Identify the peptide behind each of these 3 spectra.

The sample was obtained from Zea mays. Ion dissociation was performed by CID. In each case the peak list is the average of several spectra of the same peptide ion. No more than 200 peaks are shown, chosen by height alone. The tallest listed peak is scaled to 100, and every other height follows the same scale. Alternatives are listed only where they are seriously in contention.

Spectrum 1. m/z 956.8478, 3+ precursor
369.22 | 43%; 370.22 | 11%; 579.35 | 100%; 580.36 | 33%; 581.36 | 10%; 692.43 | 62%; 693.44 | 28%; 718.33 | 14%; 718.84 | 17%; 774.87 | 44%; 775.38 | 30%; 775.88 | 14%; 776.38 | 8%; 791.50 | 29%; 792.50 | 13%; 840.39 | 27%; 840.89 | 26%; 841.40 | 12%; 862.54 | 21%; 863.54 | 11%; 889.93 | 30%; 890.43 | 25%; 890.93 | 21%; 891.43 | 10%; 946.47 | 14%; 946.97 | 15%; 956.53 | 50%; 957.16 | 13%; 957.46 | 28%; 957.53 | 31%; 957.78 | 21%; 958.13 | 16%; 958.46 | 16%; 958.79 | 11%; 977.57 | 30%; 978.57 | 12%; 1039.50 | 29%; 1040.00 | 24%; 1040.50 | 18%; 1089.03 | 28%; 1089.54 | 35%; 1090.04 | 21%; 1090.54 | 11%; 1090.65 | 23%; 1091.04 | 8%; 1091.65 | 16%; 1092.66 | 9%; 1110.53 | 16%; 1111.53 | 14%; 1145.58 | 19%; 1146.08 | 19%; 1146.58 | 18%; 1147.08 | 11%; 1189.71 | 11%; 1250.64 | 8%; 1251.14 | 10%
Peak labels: y3 at 369.22 | y3 13C at 370.22 | y5 at 579.35 | y5 13C at 580.36 | y5 13C2 at 581.36 | y6 at 692.43 | y6 13C at 693.44 | b14 2+ at 718.33 | b14 2+ 13C at 718.84 | b15 2+ at 774.87 | b15 2+ 13C at 775.38 | b15 2+ 13C2 at 775.88 | b15 2+ 13C3 at 776.38 | y7 at 791.50 | y7 13C at 792.50 | b16 2+ at 840.39 | b16 2+ 13C at 840.89 | b16 2+ 13C2 at 841.40 | y8 at 862.54 | y8 13C at 863.54 | b17 2+ at 889.93 | b17 2+ 13C at 890.43 | b17 2+ 13C2 at 890.93 | b17 2+ 13C3 at 891.43 | b18 2+ at 946.47 | b18 2+ 13C at 946.97 | y9 at 977.57 | y9 13C at 978.57 | b10 at 1039.50 | b10 13C at 1040.50 | b21 2+ at 1089.03 | b21 2+ 13C at 1089.54 | b21 2+ 13C2 at 1090.04 | b21 2+ 13C3 at 1090.54 | y10 at 1090.65 | y10 13C at 1091.65 | y10 13C2 at 1092.66 | b11 at 1110.53 | b11 13C at 1111.53 | b22 2+ at 1145.58 | b22 2+ 13C at 1146.08 | b22 2+ 13C2 at 1146.58 | b22 2+ 13C3 at 1147.08 | y11 at 1189.71 | b24 2+ at 1250.64 | b24 2+ 13C at 1251.14
Best hit: LVVGTHTSDEAPNNLMVLDAVLPLPPR
Estimated confidence: highly likely
Theoretical neutral mass: 2867.5215 Da

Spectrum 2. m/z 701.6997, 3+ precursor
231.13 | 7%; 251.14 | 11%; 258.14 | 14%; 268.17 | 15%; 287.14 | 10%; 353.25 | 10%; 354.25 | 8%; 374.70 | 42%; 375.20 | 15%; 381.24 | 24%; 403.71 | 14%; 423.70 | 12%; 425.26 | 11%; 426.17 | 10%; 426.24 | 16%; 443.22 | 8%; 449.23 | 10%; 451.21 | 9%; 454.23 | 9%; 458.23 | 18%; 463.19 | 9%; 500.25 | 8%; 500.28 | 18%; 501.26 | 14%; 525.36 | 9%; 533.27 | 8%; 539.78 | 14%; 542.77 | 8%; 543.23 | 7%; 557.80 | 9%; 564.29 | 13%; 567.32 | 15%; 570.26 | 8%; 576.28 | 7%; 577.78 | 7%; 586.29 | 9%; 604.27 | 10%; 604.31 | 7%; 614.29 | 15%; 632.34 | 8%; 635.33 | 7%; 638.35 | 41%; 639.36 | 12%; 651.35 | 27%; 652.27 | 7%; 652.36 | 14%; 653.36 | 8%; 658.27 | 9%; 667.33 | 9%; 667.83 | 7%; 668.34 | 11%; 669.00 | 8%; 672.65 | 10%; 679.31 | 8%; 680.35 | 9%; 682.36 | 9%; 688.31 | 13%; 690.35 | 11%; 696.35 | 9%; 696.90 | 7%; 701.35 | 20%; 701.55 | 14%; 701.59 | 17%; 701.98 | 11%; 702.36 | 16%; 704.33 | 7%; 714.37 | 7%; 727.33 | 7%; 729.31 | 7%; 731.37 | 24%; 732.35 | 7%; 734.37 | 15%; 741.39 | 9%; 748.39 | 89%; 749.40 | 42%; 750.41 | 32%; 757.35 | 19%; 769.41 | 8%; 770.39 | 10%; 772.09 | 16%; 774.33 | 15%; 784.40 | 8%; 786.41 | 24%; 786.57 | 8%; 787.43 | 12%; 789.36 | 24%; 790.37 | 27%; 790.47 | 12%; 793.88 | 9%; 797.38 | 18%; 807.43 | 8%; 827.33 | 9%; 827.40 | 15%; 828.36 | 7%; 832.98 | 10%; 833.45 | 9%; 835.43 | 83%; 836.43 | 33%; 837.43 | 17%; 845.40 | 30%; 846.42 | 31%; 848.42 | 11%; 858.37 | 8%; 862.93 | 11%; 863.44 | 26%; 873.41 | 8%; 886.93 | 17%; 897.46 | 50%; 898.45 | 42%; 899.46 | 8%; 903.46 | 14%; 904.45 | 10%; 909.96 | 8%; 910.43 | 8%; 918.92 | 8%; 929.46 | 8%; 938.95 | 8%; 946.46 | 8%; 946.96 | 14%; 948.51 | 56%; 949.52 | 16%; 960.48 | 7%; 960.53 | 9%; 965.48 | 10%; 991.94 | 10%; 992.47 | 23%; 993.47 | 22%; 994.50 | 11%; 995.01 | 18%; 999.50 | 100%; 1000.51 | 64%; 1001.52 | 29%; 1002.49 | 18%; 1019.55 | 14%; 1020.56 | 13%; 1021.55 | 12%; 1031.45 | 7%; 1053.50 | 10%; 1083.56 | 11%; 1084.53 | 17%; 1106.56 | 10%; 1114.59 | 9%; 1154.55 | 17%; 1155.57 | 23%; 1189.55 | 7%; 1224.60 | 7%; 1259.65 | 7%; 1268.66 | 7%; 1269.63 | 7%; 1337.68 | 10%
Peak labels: b3 at 268.17 | a4 at 353.25 | y6 2+ at 374.70 | y6 2+ 13C at 375.20 | b4 at 381.24 | y3 at 425.26 | internal WALS at 458.23 | internal Q(+0.98)WAL at 500.25 | b5 at 567.32 | b6 at 638.35 | b6 13C at 639.36 | y5 at 651.35 | y5 13C at 652.36 | y5 13C2 at 653.36 | y6-NH3 at 731.37 | y6 at 748.39 | y6 13C at 749.40 | y6 13C2 at 750.41 | b7 at 769.41 | y7 at 835.43 | y7 13C at 836.43 | y7 13C2 at 837.43 | y16 2+ at 946.96 | y8 at 948.51 | y8 13C at 949.52 | y17-H2O 2+ at 994.50 | y17-H2O 2+ 13C at 995.01 | y9-H2O at 1001.52 | y9 at 1019.55 | y9 13C at 1020.56 | y9 13C2 at 1021.55
Best hit: PLGIWAMQ(+0.98)WALSPPELHR
Estimated confidence: almost certain
Theoretical neutral mass: 2102.0772 Da

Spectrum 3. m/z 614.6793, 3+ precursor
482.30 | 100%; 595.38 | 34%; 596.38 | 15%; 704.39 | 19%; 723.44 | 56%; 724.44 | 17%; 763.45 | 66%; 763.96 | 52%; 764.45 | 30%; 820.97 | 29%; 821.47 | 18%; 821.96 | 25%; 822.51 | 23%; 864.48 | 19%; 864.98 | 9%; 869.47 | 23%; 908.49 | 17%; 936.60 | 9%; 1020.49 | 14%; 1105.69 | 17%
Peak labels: y4 at 482.30 | y5 at 595.38 | y5 13C at 596.38 | y6 at 723.44 | y6 13C at 724.44 | y14 2+ at 763.45 | y14 2+ 13C at 763.96 | y14 2+ 13C2 at 764.45 | y15 2+ at 820.97 | y15 2+ 13C at 821.47 | y15 2+ 13C2 at 821.96 | y7 at 822.51 | y16 2+ at 864.48 | y16 2+ 13C at 864.98 | b10 at 1020.49 | y10 at 1105.69
Best hit: NSDPSVHGILVQLPLPR
Estimated confidence: almost certain
Theoretical neutral mass: 1841.0159 Da